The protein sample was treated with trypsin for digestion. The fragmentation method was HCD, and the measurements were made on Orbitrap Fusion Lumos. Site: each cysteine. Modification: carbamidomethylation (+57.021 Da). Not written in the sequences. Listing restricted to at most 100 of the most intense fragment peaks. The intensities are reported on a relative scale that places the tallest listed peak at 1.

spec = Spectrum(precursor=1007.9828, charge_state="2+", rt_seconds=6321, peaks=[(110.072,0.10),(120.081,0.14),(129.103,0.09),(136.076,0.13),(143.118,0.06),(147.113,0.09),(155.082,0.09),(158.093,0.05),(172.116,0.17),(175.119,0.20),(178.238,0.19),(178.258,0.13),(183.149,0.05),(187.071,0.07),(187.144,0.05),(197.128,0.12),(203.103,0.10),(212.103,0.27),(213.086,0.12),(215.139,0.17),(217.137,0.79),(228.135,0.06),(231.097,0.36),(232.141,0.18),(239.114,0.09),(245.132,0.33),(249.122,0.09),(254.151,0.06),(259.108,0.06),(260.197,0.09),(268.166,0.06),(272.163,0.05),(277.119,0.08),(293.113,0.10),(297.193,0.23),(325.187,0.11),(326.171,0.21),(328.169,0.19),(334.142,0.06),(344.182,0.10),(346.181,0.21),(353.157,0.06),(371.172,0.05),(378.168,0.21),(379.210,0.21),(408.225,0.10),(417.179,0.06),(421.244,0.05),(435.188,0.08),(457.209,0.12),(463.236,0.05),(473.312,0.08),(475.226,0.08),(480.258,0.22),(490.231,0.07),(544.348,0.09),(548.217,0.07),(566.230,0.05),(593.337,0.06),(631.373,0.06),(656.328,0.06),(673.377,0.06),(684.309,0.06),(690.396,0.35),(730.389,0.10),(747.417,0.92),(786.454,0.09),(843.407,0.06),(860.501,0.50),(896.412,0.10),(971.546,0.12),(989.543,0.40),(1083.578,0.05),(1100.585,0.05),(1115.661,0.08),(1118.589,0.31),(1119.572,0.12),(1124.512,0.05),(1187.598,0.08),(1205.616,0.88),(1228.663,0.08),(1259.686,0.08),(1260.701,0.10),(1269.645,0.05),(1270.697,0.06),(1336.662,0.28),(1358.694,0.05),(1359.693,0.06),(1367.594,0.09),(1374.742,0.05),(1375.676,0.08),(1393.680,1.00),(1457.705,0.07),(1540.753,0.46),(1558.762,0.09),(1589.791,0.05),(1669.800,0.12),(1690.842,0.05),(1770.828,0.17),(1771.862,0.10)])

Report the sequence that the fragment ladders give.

The neutral mass calculated from the precursor m/z 1007.9828 and charge 2+ is 2013.951 Da.

Here is the y series, read from the C-terminus and starting from water plus a proton (19.018):
y1 175.119: +156.101 = R
y2 232.141: +57.022 = G
y3 379.210: +147.069 = F
y4 480.258: +101.048 = T
y5 593.337: +113.079 = L/I
y6 690.396: +97.059 = P
y7 747.417: +57.021 = G
y8 860.501: +113.084 = L/I
y9 989.543: +129.042 = E
y10 1118.589: +129.046 = E
y11 1205.616: +87.027 = S
y12 1336.662: +131.046 = M
y13 1393.680: +57.018 = G
y14 1540.753: +147.073 = F
y15 1669.800: +129.047 = E
y16 1770.828: +101.028 = T
From the last y ion to the intact peptide (MH+): 244.13 = a gap that fits F + P, or L/I + M (order open)

The b series is read from the N-terminus and starts from a proton (1.007):
b2 245.132: +244.125 = a gap that fits F + P, or L/I + M (order open)
b3 346.181: +101.049 = T
b4 475.226: +129.045 = E

Together the steps give [244.125 Da]TEFGMSEELGPLTFGR, with each open stretch written as its mass. Each L may be isoleucine.

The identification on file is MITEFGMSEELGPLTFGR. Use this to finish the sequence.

MI accounts for the 244.125 gap (calc. 244.125).
Peptide mass: 2013.954 Da (calculated).

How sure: almost certain
Marked peaks:
120.081,imm F
155.082,internal GP
158.093,y1-NH3
175.119,y1
187.144,internal IT-CO
197.128,internal IT-H2O
203.103,internal TE-CO
213.086,internal TE-H2O
215.139,internal IT
217.137,a2
231.097,internal TE
232.141,y2
245.132,b2
249.122,internal TF
259.108,internal EF-H2O
268.166,internal LGP
277.119,internal EF
326.171,internal ITE-H2O
328.169,b3-H2O
334.142,internal EFG
344.182,internal ITE
346.181,b3
378.168,internal TEF
379.210,y3
435.188,internal TEFG
457.209,b4-H2O
463.236,y4-NH3
475.226,b4
480.258,y4
593.337,y5
690.396,y6
730.389,y7-NH3
747.417,y7
860.501,y8
989.543,y9
1100.585,y10-H2O
1118.589,y10
1205.616,y11
1336.662,y12
1375.676,y13-H2O
1393.680,y13
1540.753,y14
1669.800,y15
1770.828,y16